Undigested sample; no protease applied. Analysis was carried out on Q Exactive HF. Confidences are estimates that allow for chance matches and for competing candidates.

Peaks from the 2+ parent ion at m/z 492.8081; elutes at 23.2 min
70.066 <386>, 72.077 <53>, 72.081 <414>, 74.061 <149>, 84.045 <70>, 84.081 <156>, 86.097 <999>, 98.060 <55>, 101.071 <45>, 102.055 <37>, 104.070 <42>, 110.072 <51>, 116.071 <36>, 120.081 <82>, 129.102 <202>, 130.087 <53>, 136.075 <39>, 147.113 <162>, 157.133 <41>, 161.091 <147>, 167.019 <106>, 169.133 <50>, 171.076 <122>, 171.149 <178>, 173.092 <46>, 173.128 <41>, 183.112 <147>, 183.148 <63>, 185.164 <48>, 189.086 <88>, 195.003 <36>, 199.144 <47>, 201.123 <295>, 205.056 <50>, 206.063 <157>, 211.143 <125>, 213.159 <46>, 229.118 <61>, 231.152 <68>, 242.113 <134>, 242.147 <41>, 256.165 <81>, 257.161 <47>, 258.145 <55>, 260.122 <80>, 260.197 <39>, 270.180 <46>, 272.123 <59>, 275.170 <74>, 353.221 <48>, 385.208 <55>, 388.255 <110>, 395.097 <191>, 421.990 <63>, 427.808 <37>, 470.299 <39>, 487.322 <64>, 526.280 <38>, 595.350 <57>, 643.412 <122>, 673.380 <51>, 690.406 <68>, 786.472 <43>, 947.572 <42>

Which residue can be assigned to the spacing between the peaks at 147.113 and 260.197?
The observed gap, 113.084, agrees with the residue mass of leucine or isoleucine (L/I), 113.084.

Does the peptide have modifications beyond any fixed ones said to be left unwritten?
No, there is none to report.

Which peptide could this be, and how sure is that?
TSPVLVQLK (probable, 95%)

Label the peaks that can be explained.
70.066 immonium P, 72.081 immonium V, 74.061 a1, 84.045 immonium Q-NH3, 84.081 immonium K-NH3, 86.097 immonium L/I, 101.071 immonium Q, 129.102 y1-H2O, 130.087 y1-NH3, 147.113 y1, 161.091 a2, 171.076 b2-H2O, 185.164 int. VL-CO, 189.086 b2, 213.159 int. VL, 242.147 int. QL, 258.145 a3, 260.197 y2, 385.208 b4, 388.255 y3, 470.299 y4-NH3, 487.322 y4

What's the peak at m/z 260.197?
Identity of m/z 260.197: y2 - the last 2 residues (LK), charge 1+.

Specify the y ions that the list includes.
y1, y2, y3 and y4.

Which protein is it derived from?
Death domain-containing protein 1 (DTHD1, Q6ZMT9), residues 333 to 341.